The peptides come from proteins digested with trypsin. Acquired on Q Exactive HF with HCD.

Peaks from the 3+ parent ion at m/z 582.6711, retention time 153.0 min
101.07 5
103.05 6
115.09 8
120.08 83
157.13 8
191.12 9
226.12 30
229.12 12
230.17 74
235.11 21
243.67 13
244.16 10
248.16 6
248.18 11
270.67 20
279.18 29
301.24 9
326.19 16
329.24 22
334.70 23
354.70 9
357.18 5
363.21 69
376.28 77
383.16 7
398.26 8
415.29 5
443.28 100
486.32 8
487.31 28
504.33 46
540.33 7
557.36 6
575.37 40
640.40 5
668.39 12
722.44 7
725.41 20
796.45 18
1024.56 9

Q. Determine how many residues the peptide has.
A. It contains 12 residues.

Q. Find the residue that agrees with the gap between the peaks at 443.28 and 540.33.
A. Difference 97.05, in line with proline (P) (residue mass 97.05).

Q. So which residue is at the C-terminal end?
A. Residue: lysine (K).

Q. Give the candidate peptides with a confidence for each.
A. [TMT6plex]-VNPQGALDFAQK[TMT6plex]
Conf.: high, 99%

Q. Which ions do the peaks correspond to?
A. imm Q = 101.07; imm F = 120.08; internal PQ = 226.12; internal LD = 229.12; cleaved tag = 230.17; y(2)-NH3++ = 244.16; a(1) = 301.24; b(1) = 329.24; internal GALD = 357.18; y(1) = 376.28; a(2) = 415.29; b(2) = 443.28; y(2)-H2O = 486.32; y(2)-NH3 = 487.31; y(2) = 504.33; b(3) = 540.33; y(3)-H2O = 557.36; y(3) = 575.37; a(4) = 640.40; b(4) = 668.39; y(4) = 722.44; b(5) = 725.41; b(6) = 796.45; b(8) = 1024.56